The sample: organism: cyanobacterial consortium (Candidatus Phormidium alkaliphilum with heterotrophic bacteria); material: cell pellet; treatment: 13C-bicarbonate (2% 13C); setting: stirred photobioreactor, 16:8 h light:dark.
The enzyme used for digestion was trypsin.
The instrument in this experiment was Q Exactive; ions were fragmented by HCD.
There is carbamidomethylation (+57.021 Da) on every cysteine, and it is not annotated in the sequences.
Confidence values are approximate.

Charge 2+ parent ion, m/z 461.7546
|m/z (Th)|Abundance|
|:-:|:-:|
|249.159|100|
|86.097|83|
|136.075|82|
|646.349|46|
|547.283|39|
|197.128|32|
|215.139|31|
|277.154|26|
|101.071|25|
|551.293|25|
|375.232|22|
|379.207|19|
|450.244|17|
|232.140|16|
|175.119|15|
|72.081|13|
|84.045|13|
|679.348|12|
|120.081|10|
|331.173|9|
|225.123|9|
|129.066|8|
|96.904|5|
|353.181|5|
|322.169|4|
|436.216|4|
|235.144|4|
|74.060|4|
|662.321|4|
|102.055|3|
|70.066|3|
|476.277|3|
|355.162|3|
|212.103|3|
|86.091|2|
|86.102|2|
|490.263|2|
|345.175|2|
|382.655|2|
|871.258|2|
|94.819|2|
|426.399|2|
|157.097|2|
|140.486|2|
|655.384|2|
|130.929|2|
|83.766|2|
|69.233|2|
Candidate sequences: {"LYVGDTVR": "98%"}
Modified residues: none | Chemical formula: C41H67N11O13 | Error: +2.9 ppm | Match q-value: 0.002
Fragment annotation:
m/z 72.081: imm V
m/z 74.060: imm T
m/z 86.097: imm L/I
m/z 136.075: imm Y
m/z 157.097: internal VG
m/z 175.119: y1
m/z 249.159: a2
m/z 277.154: b2
m/z 375.232: y3
m/z 490.263: y4
m/z 547.283: y5
m/z 646.349: y6